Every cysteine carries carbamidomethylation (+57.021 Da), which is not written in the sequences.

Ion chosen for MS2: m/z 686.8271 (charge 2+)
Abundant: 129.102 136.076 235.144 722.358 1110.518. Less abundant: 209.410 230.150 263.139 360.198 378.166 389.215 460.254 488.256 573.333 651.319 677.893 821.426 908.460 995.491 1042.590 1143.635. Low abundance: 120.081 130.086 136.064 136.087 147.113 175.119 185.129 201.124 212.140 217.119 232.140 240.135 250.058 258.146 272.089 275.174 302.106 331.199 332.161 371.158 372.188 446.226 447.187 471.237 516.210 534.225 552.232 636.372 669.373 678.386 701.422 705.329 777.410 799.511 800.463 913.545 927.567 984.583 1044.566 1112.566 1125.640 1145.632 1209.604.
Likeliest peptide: YVDSSVAYQGAGR
P(correct): 99%
Error: -1.6 ppm
Explained intensity: 58%
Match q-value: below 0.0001
Measured neutral mass: 1371.640 Da
Stretches of unproven order: Y1-V2, G10-A11
Fragment matches: 136.076 is immonium Y, 175.119 is y1, 232.140 is y2, 235.144 is a2, 240.135 is internal-SVA-H2O, 258.146 is internal-SVA, 263.139 is b2, 360.198 is y4, 378.166 is b3, 447.187 is b4-H2O, 488.256 is y5, 534.225 is b5-H2O, 552.232 is b5, 651.319 is y6, 705.329 is y7-NH3, 722.358 is y7, 821.426 is y8, 908.460 is y9, 995.491 is y10, 1110.518 is y11
Likely also present: TKTDQILLANQK, charge 2, m/z 686.89; its peaks: 147.113 is y1, 230.150 is b2, 275.174 is y2, 331.199 is b3, 389.215 is y3, 446.226 is b4, 460.254 is y4, 573.333 is y5, 927.567 is y8, 1042.590 is y9, 1143.635 is y10

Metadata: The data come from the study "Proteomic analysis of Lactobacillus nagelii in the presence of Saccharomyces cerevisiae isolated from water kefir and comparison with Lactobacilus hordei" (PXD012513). Sample details: organism: Liquorilactobacillus hordei; strain: TMW 1.1822; material: whole culture cells; treatment: none (single culture); time: 10 hour; medium: water kefir medium. Digestion was done with trypsin. Setup: Q Exactive HF, HCD.